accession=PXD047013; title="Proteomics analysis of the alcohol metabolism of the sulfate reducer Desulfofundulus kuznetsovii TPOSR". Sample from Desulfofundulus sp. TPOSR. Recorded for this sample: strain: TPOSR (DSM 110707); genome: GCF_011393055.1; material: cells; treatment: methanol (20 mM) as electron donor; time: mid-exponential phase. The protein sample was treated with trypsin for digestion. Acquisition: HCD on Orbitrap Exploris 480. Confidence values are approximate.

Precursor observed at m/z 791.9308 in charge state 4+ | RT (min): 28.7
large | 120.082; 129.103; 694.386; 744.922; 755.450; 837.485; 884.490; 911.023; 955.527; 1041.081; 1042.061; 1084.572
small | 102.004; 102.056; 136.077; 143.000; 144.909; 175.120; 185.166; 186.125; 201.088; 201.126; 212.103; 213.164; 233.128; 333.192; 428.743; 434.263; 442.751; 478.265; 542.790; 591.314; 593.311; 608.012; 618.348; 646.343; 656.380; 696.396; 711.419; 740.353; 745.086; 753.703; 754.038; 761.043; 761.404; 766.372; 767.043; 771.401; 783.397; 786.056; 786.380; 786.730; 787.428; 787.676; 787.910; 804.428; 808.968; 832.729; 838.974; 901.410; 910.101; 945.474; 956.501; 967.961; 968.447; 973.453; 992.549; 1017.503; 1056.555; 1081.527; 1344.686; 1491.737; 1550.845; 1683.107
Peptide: SRGIELVEAEPYFGKPGVPGVDRPPTQLR 99%
Formula: C142H226N40O42
Mass error: +5.1 ppm
Bond coverage: 15 of 28
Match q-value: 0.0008
Identified fragments:
175.120 y1
711.419 y6
434.263 y7^2+
618.348 y11^2+
696.396 y13^2+
744.922 y14^2+
808.968 y15^2+
837.485 y16^2+
911.023 y17^2+
992.549 y18^2+
1041.081 y19^2+
694.386 y19^3+
656.380 b6
755.450 b7
884.490 b8
442.751 b8^2+
955.527 b9
478.265 b9^2+
1084.572 b10
542.790 b10^2+
591.314 b11^2+
1344.686 b12
1491.737 b13
766.372 b14-NH3^2+
956.501 b18-H2O^2+
787.428 p-H2O^4+
787.676 p-NH3^4+
186.125 int. GK
201.088 int. EA
333.192 int. FGK
593.311 int. PYFGK
102.056 imm E
120.082 imm F
136.077 imm Y